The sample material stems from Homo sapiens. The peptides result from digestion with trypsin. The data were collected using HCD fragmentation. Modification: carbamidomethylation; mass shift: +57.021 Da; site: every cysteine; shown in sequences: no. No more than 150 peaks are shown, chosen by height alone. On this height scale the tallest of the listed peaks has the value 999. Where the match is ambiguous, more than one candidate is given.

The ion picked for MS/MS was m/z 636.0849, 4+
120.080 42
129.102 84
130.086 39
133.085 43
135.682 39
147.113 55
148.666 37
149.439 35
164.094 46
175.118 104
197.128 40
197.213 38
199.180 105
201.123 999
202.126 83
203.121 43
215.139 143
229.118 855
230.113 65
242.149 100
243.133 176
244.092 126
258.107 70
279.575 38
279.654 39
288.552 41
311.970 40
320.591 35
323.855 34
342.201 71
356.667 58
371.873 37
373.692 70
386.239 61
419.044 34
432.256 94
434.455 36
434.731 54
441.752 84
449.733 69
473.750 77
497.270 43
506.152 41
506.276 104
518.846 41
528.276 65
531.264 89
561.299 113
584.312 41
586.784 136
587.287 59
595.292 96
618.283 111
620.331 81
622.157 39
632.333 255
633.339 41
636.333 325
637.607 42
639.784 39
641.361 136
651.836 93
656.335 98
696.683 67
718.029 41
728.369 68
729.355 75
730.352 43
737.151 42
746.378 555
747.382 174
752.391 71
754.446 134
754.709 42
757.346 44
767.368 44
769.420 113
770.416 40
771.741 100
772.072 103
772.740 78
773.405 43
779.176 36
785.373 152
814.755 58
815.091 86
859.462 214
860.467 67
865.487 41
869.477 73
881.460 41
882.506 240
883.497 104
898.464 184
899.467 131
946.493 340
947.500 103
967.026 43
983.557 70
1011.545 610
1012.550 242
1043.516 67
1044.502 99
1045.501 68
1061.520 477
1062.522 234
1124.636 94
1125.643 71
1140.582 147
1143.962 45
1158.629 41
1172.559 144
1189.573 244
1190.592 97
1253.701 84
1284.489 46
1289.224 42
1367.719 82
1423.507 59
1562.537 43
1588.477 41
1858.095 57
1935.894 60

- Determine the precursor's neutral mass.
  Take the m/z, subtract 1.00728, multiply what remains by 4, and you get 2540.310 Da.

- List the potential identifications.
  VELLERELQELQDSLNAEREK [99%]

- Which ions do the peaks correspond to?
  m/z 201.123: a2
m/z 229.118: b2
m/z 746.378: y6
m/z 1061.520: y9
m/z 946.493: y8
m/z 632.333: y5
m/z 1189.573: y10
m/z 1062.522: y9 iso1
m/z 859.462: y7
m/z 243.133: int(EL)
m/z 747.382: y6 iso1
m/z 1172.559: y10-NH3
m/z 215.139: int(EL-CO)
m/z 586.784: y10-NH3++
m/z 244.092: int(QD)
m/z 561.299: y4
m/z 947.500: y8 iso1
m/z 772.072: y19+++ iso1
m/z 771.741: y19+++
m/z 242.149: int(LQ)
m/z 1044.502: y9-NH3
m/z 595.292: y10++
m/z 432.256: y3
m/z 651.836: y11++
m/z 531.264: y9++
m/z 815.091: y20+++ iso1
m/z 129.102: y1-H2O
m/z 202.126: a2 iso1
m/z 620.331: b10++
m/z 473.750: y8++
m/z 729.355: y6-NH3
m/z 869.477: b7
m/z 342.201: b3
m/z 373.692: y6++
m/z 258.107: int(QE)
m/z 1045.501: y9-NH3 iso1
m/z 728.369: y6-H2O
m/z 860.467: y7 iso1
m/z 1043.516: y9-H2O
m/z 230.113: int(QE-CO)
m/z 528.276: int(LERE)
m/z 587.287: y10-NH3++ iso1
m/z 814.755: y20+++
m/z 147.113: y1
m/z 730.352: y6-NH3 iso1
m/z 633.339: y5 iso1
m/z 130.086: y1-NH3

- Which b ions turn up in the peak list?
  b2, b3, b7 and b10.

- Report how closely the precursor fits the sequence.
  theoretical_mz=636.0843; error=+0.9 ppm.

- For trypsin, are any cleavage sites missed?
  The peptide has 2, after R6 and R19.